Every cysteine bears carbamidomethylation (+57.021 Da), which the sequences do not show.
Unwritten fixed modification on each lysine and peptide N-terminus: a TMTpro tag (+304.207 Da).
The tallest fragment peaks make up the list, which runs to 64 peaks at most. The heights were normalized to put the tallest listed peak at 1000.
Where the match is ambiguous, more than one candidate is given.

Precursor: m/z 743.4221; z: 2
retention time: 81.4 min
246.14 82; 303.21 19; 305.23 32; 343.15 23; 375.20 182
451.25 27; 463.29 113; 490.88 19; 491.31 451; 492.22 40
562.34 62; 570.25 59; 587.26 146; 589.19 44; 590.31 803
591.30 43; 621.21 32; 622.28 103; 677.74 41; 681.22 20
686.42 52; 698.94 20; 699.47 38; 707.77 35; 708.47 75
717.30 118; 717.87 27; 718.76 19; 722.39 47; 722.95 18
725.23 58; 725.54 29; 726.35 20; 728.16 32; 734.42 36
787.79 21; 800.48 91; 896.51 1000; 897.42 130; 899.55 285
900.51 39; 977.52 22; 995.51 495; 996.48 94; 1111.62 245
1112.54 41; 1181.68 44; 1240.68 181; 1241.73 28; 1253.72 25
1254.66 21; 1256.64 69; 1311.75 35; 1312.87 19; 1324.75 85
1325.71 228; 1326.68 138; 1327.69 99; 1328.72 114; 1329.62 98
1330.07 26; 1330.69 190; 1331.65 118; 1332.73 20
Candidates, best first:
* WVPIVPDEAR: 0.99
Formula: C63[13C]7H109N15[15N]2O18
Calculated monoisotopic mass: 1484.8312 Da
Mass error: -1.0 ppm
Explained intensity: 69%
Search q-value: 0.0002
Observed mass: 1484.830 Da
Residues the ladder does not order: P3-I4, P6-D7
Peak labels:
896.51  y8
590.31  b2
995.51  y9
491.31  b1
899.55  b5
1111.62  b7
375.20  y3
1240.68  b8
587.26  y5
897.42  y8 13C
463.29  a1
996.48  y9 13C
800.48  b4
246.14  y2
562.34  a2
570.25  y5-NH3
686.42  y6
591.30  b2 13C
1112.54  b7 13C
492.22  b1 13C
900.51  b5 13C
734.42  prec-H2O^2
1311.75  b9
1241.73  b8 13C
977.52  y9-H2O
1312.87  b9 13C

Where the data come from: The sample was obtained from Streptomyces formicae. Recorded for this sample: material: whole-cell biomass; medium: SFM agar; time: 5 days growth. Proteolytic enzyme: trypsin. The measurements used Orbitrap Eclipse as the mass spectrometer and CID for fragmentation. MS2 resolution: low (0.5 m/z tolerance).